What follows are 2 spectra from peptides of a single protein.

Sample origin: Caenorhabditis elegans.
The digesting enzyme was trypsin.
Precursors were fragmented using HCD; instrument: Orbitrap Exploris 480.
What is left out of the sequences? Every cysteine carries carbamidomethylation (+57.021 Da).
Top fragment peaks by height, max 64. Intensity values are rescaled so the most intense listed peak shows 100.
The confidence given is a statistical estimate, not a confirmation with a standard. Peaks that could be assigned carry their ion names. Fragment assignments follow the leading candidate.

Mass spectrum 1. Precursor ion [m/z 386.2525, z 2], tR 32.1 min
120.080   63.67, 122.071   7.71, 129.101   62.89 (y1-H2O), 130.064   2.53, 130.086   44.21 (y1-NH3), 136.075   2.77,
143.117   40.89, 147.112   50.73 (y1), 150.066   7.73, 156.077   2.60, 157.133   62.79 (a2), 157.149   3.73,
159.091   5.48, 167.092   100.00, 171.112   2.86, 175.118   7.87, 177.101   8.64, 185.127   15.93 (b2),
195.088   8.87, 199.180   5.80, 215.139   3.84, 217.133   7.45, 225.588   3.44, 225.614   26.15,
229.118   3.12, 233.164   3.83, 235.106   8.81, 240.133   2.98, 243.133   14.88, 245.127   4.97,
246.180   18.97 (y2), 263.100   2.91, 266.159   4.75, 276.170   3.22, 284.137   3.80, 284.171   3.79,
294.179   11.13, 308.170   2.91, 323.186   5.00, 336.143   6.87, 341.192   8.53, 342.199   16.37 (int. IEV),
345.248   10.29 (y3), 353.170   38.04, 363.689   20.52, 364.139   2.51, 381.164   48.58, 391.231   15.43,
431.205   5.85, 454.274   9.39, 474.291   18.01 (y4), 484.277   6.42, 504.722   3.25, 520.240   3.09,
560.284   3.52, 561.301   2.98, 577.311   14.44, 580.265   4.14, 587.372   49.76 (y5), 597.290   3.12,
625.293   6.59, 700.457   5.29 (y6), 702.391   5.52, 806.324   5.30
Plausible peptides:
1) ALIEVVK: 99%

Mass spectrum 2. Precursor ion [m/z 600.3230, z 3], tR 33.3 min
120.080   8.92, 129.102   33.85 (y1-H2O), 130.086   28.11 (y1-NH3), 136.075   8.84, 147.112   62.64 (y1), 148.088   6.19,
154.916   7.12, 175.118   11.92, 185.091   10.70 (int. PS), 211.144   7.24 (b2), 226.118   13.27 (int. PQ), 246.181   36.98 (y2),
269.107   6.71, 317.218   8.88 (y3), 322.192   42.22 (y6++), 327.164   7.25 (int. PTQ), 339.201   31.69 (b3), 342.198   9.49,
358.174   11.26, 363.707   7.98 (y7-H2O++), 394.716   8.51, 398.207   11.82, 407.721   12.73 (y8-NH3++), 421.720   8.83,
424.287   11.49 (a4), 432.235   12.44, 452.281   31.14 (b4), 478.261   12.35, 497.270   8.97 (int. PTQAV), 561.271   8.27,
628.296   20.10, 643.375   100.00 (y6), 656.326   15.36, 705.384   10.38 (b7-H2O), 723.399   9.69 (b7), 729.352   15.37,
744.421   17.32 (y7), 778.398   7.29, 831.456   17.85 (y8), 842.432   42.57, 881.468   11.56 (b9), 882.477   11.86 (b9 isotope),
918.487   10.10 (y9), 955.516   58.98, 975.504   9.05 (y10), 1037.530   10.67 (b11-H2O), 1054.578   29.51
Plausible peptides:
1) LPQIPSSTGSSTPTQAVK: 99%

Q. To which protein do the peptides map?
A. Transcription factor dcp-66 (dcp-66, G5ED89).

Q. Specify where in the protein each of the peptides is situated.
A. LPQIPSSTGSSTPTQAVK (548-565), ALIEVVK (713-719).

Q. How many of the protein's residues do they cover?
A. The peptides cover 25 of the 724 residues, i.e. 3%.